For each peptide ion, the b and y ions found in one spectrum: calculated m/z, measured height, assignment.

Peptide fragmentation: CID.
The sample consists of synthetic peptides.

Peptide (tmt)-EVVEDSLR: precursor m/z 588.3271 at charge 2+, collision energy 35
175.119, 16.1 (y1+)
288.203, 6.5 (y2+)
310.156, 3.2 (y5++)
359.213, 31.2 (b1+)
359.690, 3.2 (y6++)
375.235, 77.4 (y3+)
409.224, 2.1 (y7++)
458.281, 29.0 (b2+)
490.262, 18.3 (y4+)
557.350, 36.5 (b3+)
619.305, 5.4 (y5+)
686.392, 20.4 (b4+)
718.373, 9.7 (y6+)
801.419, 100.0 (b5+)
817.441, 16.1 (y7+)
888.451, 30.1 (b6+)
1001.535, 30.1 (b7+)

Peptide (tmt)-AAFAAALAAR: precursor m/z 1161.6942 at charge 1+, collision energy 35
372.244, 7.0 (b2+)
430.277, 1.0 (y4+)
501.314, 2.0 (y5+)
519.313, 26.0 (b3+)
572.352, 2.0 (y6+)
590.350, 35.0 (b4+)
643.389, 2.0 (y7+)
661.387, 65.0 (b5+)
732.424, 100.0 (b6+)
790.457, 3.0 (y8+)
845.508, 84.0 (b7+)
861.494, 3.0 (y9+)
916.545, 81.0 (b8+)
987.582, 40.0 (b9+)

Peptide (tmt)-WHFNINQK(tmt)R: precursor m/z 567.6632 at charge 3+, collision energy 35
175.119, 6.7 (y1+)
277.158, 1.3 (b2++)
330.721, 1.3 (y3++)
350.692, 5.3 (b3++)
387.743, 9.3 (y4++)
407.714, 24.0 (b4++)
416.250, 17.3 (b1+)
444.285, 8.0 (y5++)
464.256, 8.0 (b5++)
501.306, 13.3 (y6++)
521.277, 8.0 (b6++)
532.377, 12.0 (y2+)
553.308, 36.0 (b2+)
574.841, 9.3 (y7++)
585.306, 4.0 (b7++)
643.370, 62.6 (y8++)
660.435, 9.3 (y3+)
700.377, 8.0 (b3+)
763.935, 34.7 (b8++)
774.478, 100.0 (y4+)
814.420, 6.7 (b4+)
887.562, 8.0 (y5+)
927.504, 2.7 (b5+)
1001.605, 2.7 (y6+)
1148.674, 2.7 (y7+)

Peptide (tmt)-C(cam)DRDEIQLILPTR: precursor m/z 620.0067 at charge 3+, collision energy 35
175.119, 4.2 (y1+)
276.167, 2.8 (y2+)
300.197, 2.8 (y5++)
331.168, 16.9 (b3++)
356.739, 15.5 (y6++)
373.219, 28.2 (y3+)
388.682, 71.8 (b4++)
390.201, 9.9 (b1+)
453.203, 71.8 (b5++)
477.311, 5.6 (y8++)
486.303, 47.9 (y4+)
505.228, 71.8 (b2+)
509.745, 22.5 (b6++)
541.832, 15.5 (y9++)
573.774, 88.7 (b7++)
599.388, 100.0 (y5+)
630.316, 90.1 (b8++)
677.396, 83.1 (y11++)
686.858, 83.1 (b9++)
712.472, 47.9 (y6+)
734.910, 21.1 (y12++)
743.400, 78.9 (b10++)
776.356, 9.9 (b4+)
791.927, 9.9 (b11++)
840.530, 26.8 (y7+)
842.451, 63.4 (b12++)
953.614, 35.2 (y8+)
1018.482, 5.6 (b6+)
1082.657, 23.9 (y9+)
1146.541, 4.2 (b7+)
1197.684, 4.2 (y10+)
1259.625, 4.2 (b8+)
1372.709, 4.2 (b9+)
1485.793, 2.8 (b10+)

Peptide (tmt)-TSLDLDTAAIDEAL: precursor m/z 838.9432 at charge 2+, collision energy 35
447.209, 21.1 (y4+)
531.334, 10.5 (b3+)
560.293, 15.8 (y5+)
631.330, 36.9 (y6+)
646.361, 15.8 (b4+)
702.367, 21.1 (y7+)
759.445, 47.4 (b5+)
803.415, 21.1 (y8+)
874.472, 15.8 (b6+)
918.441, 21.1 (y9+)
975.520, 21.1 (b7+)
1046.557, 68.4 (b8+)
1117.594, 63.1 (b9+)
1146.552, 10.5 (y11+)
1230.678, 100.0 (b10+)
1345.705, 5.3 (b11+)
1346.669, 10.5 (y13+)

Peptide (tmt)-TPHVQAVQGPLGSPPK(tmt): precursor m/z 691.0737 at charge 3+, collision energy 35
285.694, 14.3 (y3++)
376.276, 64.3 (y1+)
396.732, 14.3 (b5++)
432.250, 35.7 (b6++)
462.789, 28.6 (y7++)
473.328, 50.0 (y2+)
481.785, 28.6 (b7++)
491.300, 21.4 (y8++)
545.814, 28.6 (b8++)
555.329, 14.3 (y9++)
565.330, 14.3 (b3+)
570.381, 100.0 (y3+)
574.325, 64.3 (b9++)
604.864, 42.8 (y10++)
622.851, 14.3 (b10++)
640.382, 14.3 (y11++)
657.413, 64.3 (y4+)
664.398, 78.6 (b4+)
679.393, 50.0 (b11++)
704.411, 7.1 (y12++)
707.904, 14.3 (b12++)
714.435, 35.7 (y5+)
751.420, 78.6 (b13++)
792.457, 14.3 (b5+)
799.946, 21.4 (b14++)
827.519, 28.6 (y6+)
848.473, 28.6 (b15++)
863.494, 7.1 (b6+)
871.002, 7.1 (y15++)
924.572, 21.4 (y7+)
962.562, 14.3 (b7+)
981.593, 21.4 (y8+)
1090.621, 7.1 (b8+)
1147.642, 7.1 (b9+)

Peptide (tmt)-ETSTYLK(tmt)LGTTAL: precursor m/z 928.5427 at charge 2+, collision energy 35
359.213, 9.4 (b1+)
460.260, 3.5 (b2+)
547.292, 4.7 (b3+)
641.376, 63.5 (b7++)
648.340, 10.6 (b4+)
655.400, 18.8 (y10++)
697.918, 54.1 (b8++)
698.916, 3.5 (y11++)
726.429, 37.6 (b9++)
776.953, 47.1 (b10++)
811.404, 100.0 (b5+)
827.477, 51.8 (b11++)
862.995, 62.4 (b12++)
932.598, 2.4 (y7+)
1045.682, 10.6 (y8+)
1208.745, 7.1 (y9+)
1281.745, 8.2 (b7+)
1309.793, 3.5 (y10+)
1394.830, 2.4 (b8+)
1396.825, 4.7 (y11+)
1451.851, 1.2 (b9+)
1497.873, 8.2 (y12+)

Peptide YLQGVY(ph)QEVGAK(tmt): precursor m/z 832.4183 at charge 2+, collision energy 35
277.155, 6.0 (b2+)
376.276, 77.0 (y1+)
405.213, 12.0 (b3+)
430.756, 5.0 (y6++)
447.313, 23.0 (y2+)
462.235, 9.0 (b4+)
504.334, 100.0 (y3+)
552.270, 5.0 (y7++)
561.303, 20.0 (b5+)
601.805, 19.0 (y8++)
603.403, 48.0 (y4+)
630.315, 21.0 (y9++)
694.345, 50.0 (y10++)
732.445, 29.0 (y5+)
750.887, 38.0 (y11++)
804.333, 68.0 (b6+)
860.504, 27.0 (y6+)
932.391, 13.0 (b7+)
1061.434, 19.0 (b8+)
1103.534, 70.0 (y7+)
1160.502, 51.0 (b9+)
1202.602, 13.0 (y8+)
1217.524, 10.0 (b10+)
1259.623, 57.0 (y9+)
1288.561, 35.0 (b11+)